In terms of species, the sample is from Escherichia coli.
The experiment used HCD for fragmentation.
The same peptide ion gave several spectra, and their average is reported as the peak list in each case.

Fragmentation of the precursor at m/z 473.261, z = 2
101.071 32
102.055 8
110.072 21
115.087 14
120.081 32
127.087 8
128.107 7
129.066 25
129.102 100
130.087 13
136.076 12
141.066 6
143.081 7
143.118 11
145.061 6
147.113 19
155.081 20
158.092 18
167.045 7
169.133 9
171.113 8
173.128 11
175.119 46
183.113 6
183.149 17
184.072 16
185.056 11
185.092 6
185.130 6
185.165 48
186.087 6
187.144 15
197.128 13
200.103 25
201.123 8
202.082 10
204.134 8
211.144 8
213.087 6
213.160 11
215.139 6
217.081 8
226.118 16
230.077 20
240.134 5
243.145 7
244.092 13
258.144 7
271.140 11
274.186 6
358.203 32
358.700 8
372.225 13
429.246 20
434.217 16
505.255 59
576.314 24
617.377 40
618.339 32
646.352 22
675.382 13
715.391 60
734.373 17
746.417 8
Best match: GAAAVFGPQK (almost certain, 99%)
Modifications: none
Molecular formula: C43H68N12O12
Explained intensity: 31%
Backbone bonds with an ion: 7 of 9
From protein: Glycerate 3-kinase (glxK, P77364)
Residues: 203-212
Organism: Escherichia coli
Residues the ladder does not order: G1-A2, P8-Q9
Annotated peaks:
101.071	a2
120.081	immonium F
129.066	b2
129.102	y1-H2O
130.087	y1-NH3
147.113	y1
200.103	b3
243.145	a4
258.144	y2-NH3
271.140	b4
372.225	y3
429.246	y4
576.314	y5
675.382	y6
746.417	y7